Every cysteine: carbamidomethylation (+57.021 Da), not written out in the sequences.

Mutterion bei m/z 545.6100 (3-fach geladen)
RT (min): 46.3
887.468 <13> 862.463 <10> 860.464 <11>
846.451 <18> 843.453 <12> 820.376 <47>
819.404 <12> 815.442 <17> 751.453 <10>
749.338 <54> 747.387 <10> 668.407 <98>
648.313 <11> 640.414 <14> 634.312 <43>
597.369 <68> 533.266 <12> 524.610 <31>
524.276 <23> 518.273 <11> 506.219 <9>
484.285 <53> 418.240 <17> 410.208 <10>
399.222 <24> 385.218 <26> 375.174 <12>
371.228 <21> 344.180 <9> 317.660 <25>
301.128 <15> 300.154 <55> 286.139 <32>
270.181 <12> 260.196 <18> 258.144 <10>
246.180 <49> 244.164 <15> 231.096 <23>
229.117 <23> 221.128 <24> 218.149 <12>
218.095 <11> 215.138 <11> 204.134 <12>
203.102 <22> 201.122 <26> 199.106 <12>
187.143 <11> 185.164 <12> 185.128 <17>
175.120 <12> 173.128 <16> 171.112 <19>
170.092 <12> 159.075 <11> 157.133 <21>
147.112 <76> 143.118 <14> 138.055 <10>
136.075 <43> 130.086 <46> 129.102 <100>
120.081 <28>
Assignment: RLDVLAM(ox)AN(deam)TDRDK (confidence 99%)
Modified residues: oxidation on M7 and deamidation on N9
Formula: C66H115N21O25S
Calculated mass: 1633.8094 Da
Mass error: -0.7 ppm
Intensity explained: 50%
Observed mass: 1633.808 Da
Order not shown by the fragments: R1-D3, R12-D13
Peaks accounted for: y1 (147.112) | y3 (418.240) | y4 (533.266) | y5 (634.312) | y5^2 (317.660) | y6 (749.338) | y6^2 (375.174) | y7 (820.376) | b3 (385.218) | b4 (484.285) | b5 (597.369) | b6 (668.407) | b7 (815.442) | y1-H2O (129.102) | y1-NH3 (130.086) | b7-H2O^2 (399.222) | a6 (640.414) | prec-CH4SO^3 (524.276) | prec-CH4SO^3 isotope (524.610)

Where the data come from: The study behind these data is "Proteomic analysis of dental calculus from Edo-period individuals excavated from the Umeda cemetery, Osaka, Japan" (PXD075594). Recorded for this sample: organism: Homo sapiens; material: dental calculus (archaeological). Digestion: trypsin. MS/MS on Q Exactive Plus, fragmentation by HCD.